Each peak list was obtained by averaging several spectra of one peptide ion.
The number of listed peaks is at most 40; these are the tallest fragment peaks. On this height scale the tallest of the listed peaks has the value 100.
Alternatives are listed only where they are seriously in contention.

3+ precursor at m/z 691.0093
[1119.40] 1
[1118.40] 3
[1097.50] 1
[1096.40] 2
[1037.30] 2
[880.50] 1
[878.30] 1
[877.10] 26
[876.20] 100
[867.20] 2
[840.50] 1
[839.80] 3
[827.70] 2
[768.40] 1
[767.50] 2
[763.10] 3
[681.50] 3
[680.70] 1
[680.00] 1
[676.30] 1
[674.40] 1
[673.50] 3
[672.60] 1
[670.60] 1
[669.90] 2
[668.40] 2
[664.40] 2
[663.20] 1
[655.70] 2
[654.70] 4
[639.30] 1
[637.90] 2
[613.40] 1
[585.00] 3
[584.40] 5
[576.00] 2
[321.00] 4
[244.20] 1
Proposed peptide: C[Carbamidomethyl]C[Carbamidomethyl]PEEGILTMLGPNKVPR
Confidence: 90%
Modifications: carbamidomethylation on C1 and carbamidomethylation on C2; Chemical formula: C87H147N25O27S3; Calculated monoisotopic mass: 2070.0060 Da; Explained intensity: 60%; Protein match: Kynurenine 3-monooxygenase (Kmo, O88867); Residues: 139-156; Species: Rattus norvegicus
Marked peaks:
[1119.40] 1 ?
[1118.40] 3 ?
[1097.50] 1 ?
[1096.40] 2 ?
[1037.30] 2 ?
[880.50] 1 ?
[878.30] 1 ?
[877.10] 26 ?
[876.20] 100 y16(2+)
[867.20] 2 ?
[840.50] 1 ?
[839.80] 3 ?
[827.70] 2 ?
[768.40] 1 y7 iso1
[767.50] 2 y7
[763.10] 3 y14(2+)
[681.50] 3 b12(2+)
[680.70] 1 ?
[680.00] 1 ?
[676.30] 1 ?
[674.40] 1 ?
[673.50] 3 ?
[672.60] 1 ?
[670.60] 1 ?
[669.90] 2 ?
[668.40] 2 ?
[664.40] 2 ?
[663.20] 1 ?
[655.70] 2 ?
[654.70] 4 ?
[639.30] 1 ?
[637.90] 2 ?
[613.40] 1 ?
[585.00] 3 ?
[584.40] 5 y16(3+)
[576.00] 2 ?
[321.00] 4 b2
[244.20] 1 ?

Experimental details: The sample was sourced from Rattus norvegicus. Fragmentation was done with CID. The fragment scans are low resolution (about ±0.5 m/z).